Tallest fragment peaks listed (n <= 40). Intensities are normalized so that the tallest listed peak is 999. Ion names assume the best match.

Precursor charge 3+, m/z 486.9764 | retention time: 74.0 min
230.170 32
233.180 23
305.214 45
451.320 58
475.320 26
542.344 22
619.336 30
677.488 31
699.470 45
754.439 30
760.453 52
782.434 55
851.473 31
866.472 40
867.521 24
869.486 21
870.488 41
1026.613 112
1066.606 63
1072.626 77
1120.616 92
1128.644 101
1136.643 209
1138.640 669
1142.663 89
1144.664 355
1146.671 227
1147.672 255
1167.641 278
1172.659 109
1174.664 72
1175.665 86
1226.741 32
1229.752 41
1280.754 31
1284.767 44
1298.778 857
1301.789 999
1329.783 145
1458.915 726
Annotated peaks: no assignments
Putative peptide: not identified

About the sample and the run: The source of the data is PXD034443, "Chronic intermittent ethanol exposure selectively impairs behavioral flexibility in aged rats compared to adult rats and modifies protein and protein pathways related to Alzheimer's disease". Sample: Rattus norvegicus. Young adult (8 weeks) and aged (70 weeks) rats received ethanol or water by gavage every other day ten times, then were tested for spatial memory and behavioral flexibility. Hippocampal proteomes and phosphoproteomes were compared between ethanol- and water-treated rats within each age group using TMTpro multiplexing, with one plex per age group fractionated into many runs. Experimental condition: material: hippocampus; time: aged (70 weeks old at start); tmt mix: ethanol gavage and water gavage rats; fraction: 10. Peptides were generated by digestion with trypsin. Instrument = Q Exactive HF.